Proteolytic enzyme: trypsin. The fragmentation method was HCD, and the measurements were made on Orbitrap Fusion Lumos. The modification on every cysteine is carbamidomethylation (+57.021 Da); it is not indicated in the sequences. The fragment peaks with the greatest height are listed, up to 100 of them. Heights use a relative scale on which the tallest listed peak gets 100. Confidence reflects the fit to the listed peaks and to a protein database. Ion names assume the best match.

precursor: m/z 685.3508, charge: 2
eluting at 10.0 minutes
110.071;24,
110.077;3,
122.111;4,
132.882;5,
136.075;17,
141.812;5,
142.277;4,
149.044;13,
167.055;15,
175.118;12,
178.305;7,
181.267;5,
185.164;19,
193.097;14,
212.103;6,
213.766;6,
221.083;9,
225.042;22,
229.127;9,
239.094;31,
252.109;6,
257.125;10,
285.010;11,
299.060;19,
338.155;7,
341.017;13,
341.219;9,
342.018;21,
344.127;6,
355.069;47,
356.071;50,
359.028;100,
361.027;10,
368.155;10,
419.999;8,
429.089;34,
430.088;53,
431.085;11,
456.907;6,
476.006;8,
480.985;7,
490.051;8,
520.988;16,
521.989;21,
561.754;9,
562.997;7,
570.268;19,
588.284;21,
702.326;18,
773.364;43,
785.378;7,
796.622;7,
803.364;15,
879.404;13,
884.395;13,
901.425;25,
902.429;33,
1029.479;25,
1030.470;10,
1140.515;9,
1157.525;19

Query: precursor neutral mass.
Mass (neutral) 1368.687 Da, computed as (m/z − 1.00728) × 2.

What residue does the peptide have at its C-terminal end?
Arginine, symbol R.

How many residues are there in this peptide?
Number of residues: 14.

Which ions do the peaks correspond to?
175.12 y1, 185.16 a2, 341.22 b3, 588.28 y7, 702.33 y8, 773.36 y9, 884.40 y10-NH3, 901.43 y10, 1029.48 y11, 1140.52 y12-NH3, 1157.53 y12

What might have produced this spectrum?
IVQQQANGGGGGQR - very strong

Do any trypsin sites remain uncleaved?
Zero.

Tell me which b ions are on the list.
b3.